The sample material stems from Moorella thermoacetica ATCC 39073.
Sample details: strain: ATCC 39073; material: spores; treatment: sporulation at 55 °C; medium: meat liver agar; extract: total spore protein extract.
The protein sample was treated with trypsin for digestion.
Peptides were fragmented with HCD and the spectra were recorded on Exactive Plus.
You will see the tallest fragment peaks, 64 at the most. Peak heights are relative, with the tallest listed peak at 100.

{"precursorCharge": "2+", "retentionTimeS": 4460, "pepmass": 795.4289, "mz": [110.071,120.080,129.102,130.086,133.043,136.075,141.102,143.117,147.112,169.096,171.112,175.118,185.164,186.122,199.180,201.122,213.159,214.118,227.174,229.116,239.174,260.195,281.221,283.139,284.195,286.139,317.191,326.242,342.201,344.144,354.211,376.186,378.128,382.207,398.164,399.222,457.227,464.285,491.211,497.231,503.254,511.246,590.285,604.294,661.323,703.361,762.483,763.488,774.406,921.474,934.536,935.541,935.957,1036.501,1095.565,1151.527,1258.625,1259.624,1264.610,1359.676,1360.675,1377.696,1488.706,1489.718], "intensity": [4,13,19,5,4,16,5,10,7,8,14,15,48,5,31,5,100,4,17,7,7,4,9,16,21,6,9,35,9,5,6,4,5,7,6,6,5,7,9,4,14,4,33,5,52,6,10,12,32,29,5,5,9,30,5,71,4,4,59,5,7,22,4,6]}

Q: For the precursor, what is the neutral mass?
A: The calculation (m/z − 1.00728) × 2 returns 1588.843 Da.

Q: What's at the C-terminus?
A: Arginine, symbol R.

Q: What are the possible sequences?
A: VLIIDDFLASGEAAR [0.99]

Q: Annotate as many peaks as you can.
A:
175.118,y1 +R
317.191,y3 +AA
503.254,y5 +GE
590.285,y6 +S
661.323,y7 +A
774.406,y8 +L
921.474,y9 +F
1036.501,y10 +D
1151.527,y11 +D
1264.610,y12 +I
1377.696,y13 +I
213.159,b2 +VL
326.242,b3 +I
1359.676,y13-18
1360.675,y13-17
185.164,a2
199.180,internal LI-28
201.122,internal ID-28
227.174,internal LI
229.116,internal ID
342.201,internal IID
344.144,internal IDD
376.186,internal DFL
378.128,internal DDF
457.227,internal IIDD
491.211,internal IDDF
120.080,immonium F
Probable co-eluting peptide: LGLLDPANVETYC[Carbamidomethyl]GDGLKGFLK/3 at m/z 794.08, with y1 147.112, b2 171.112, y2 260.195, b3 284.195, y4 464.285, y7 762.483, y9 934.536